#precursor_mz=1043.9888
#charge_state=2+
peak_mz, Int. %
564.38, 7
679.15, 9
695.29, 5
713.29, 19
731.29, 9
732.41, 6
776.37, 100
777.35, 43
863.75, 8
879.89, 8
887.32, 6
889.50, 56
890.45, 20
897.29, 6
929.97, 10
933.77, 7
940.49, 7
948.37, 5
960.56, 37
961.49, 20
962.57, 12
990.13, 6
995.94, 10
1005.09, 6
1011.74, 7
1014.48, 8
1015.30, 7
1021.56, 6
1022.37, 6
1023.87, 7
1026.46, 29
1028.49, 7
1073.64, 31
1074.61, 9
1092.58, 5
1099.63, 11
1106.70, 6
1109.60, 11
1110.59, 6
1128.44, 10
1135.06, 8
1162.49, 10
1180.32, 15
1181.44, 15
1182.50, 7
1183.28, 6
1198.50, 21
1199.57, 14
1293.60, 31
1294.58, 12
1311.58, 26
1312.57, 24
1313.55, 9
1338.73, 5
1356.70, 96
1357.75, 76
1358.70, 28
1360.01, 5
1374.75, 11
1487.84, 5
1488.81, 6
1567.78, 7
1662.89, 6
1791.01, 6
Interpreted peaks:
m/z 776.37: y6+
m/z 889.50: y7+ +L
m/z 960.56: y8+ +A
m/z 1073.64: y9+ +L
m/z 1356.70: y11+ +PW
m/z 1487.84: y12+ +M
m/z 731.29: b6+
m/z 1014.48: b8+ +PW
m/z 1198.50: b10+ +LA
m/z 1311.58: b11+ +L
m/z 1338.73: y11-H2O+
m/z 713.29: b6-H2O+
m/z 1109.60: b9-H2O+
m/z 1293.60: b11-H2O+
m/z 679.15: y11++ or y5+
m/z 777.35: y6+ isotope
m/z 890.45: y7+ isotope
m/z 961.49: y8+ isotope
m/z 1074.61: y9+ isotope
m/z 1110.59: b9-H2O+ isotope
m/z 1199.57: b10+ isotope
m/z 1294.58: b11-H2O+ isotope
m/z 1312.57: b11+ isotope
m/z 1357.75: y11+ isotope
m/z 1488.81: y12+ isotope
Candidates:
  EYYGSMPWLALPFQDNR, fairly high
Elemental formula: C97H135N23O27S
Calculated monoisotopic mass: 2085.9618 Da
Explained intensity: 67%
Bond coverage: 6 of 16
Source protein: protein-disulfide reductase (KP509_32G016200, A0A8T2QR32)
Position in protein: 428-444
Protein's organism: Ceratopteris richardii
Observed mass: 2085.963 Da

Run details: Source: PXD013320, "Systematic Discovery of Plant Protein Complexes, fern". Origin (species): Ceratopteris richardii. The sample: run type: fraction series; material: frond extract; extract: native extract, size exclusion chromatography. The digesting enzyme was trypsin. Measurements were performed with Orbitrap Fusion as the instrument. Fragment tolerance: 0.5 m/z.